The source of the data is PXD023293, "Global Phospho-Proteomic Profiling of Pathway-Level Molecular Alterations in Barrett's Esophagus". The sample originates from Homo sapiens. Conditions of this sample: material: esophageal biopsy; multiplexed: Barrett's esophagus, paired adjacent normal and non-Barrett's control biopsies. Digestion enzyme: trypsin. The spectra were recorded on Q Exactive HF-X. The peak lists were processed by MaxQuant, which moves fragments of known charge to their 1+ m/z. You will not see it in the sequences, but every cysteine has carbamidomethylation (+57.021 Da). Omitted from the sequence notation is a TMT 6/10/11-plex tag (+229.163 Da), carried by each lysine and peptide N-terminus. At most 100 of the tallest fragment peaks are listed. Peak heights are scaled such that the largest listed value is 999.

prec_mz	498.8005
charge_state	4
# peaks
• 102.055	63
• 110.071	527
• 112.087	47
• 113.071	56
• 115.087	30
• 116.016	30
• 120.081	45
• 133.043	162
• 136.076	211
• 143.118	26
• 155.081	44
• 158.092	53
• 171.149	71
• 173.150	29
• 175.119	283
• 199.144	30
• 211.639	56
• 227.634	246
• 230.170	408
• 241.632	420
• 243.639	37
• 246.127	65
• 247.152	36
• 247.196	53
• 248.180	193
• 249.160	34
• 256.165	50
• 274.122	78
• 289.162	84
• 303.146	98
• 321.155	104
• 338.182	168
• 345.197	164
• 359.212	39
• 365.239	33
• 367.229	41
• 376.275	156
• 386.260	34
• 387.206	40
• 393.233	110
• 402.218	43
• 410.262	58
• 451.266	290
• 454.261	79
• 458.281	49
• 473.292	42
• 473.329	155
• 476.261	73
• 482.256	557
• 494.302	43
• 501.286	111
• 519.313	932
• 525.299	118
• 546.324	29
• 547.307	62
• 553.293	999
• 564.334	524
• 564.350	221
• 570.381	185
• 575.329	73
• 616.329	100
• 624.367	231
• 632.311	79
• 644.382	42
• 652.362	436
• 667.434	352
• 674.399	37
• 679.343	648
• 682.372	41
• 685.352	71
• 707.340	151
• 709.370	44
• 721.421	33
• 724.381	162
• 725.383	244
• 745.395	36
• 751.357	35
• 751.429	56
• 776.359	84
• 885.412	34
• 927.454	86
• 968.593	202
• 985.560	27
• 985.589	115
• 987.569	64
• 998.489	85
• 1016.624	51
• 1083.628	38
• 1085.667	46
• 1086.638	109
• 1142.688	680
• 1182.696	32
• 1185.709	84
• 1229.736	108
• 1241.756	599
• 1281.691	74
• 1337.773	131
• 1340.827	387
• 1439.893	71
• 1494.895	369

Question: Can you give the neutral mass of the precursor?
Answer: 1991.173 Da, from (m/z − 1.00728) × 4.

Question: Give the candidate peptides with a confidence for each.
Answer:
1. DHAVVVGVYRPPPK 0.99

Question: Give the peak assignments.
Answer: 110.071 -> immonium H, 112.087 -> immonium R-NH3, 136.076 -> immonium Y, 171.149 -> int(VV-CO), 199.144 -> int(VV), 230.170 -> whole tag, 241.632 -> b2^2+, 256.165 -> int(VVG), 345.197 -> b1, 376.275 -> y1, 454.261 -> b7^2+, 473.329 -> y2, 476.261 -> int(GVYR), 482.256 -> b2, 494.302 -> parent-H2O^4+, 525.299 -> a3, 553.293 -> b3, 570.381 -> y3, 624.367 -> a4, 652.362 -> b4, 667.434 -> y4, 751.429 -> b5, 1085.667 -> y7, 1142.688 -> y8, 1241.756 -> y9, 1340.827 -> y10, 1439.893 -> y11

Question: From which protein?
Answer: rRNA 2'-O-methyltransferase fibrillarin (FBL, P22087), residues 305 to 318.

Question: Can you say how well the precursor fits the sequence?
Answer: Theoretical m/z = 498.8003, thus error = +0.3 ppm.

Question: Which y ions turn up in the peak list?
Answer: y1, y2, y3, y4, y7, y8, y9, y10 and y11.

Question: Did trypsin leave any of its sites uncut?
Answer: No missed cleavages.